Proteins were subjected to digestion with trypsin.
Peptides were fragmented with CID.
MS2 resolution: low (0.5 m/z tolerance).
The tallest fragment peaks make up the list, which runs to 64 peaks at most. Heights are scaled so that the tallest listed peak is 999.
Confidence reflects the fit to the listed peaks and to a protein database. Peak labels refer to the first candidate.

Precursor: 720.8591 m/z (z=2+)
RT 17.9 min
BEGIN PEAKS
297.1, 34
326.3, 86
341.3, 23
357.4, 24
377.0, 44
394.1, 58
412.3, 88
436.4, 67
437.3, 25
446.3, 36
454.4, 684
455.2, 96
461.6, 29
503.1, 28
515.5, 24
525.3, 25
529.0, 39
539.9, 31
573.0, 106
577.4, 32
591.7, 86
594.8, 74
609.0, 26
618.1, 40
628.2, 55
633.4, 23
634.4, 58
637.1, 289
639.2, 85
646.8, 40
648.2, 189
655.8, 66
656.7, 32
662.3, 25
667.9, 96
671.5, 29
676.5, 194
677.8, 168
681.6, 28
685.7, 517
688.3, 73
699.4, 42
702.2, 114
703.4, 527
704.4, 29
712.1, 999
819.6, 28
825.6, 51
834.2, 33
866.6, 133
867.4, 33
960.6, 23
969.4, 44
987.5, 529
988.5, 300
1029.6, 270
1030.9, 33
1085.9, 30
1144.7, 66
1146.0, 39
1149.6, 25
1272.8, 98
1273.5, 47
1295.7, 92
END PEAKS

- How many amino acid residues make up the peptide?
  It contains 14 residues.

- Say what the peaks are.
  [(357.4, "y3"), (454.4, "y4"), (866.6, "y8"), (1029.6, "y9"), (515.5, "y9 2+"), (1144.7, "y10"), (573.0, "y10 2+"), (1272.8, "y12"), (637.1, "y12 2+"), (685.7, "y13 2+"), (297.1, "b4"), (412.3, "b5"), (662.3, "b7"), (987.5, "b10"), (648.2, "b13 2+"), (436.4, "y4-H2O"), (676.5, "y13-H2O 2+"), (394.1, "b5-H2O"), (969.4, "b10-H2O"), (634.4, "a7"), (591.7, "y5 or b12 2+"), (712.1, "parent-H2O 2+"), (455.2, "y4 isotope"), (867.4, "y8 isotope"), (988.5, "b10 isotope")]

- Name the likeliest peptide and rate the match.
  1. APGADYSSTHPPLK (almost certain, 99%)

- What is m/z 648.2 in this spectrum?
  At m/z 648.2 the ion is b13 2+, which denotes the first 13 residues (APGADYSSTHPPL), charge 2+.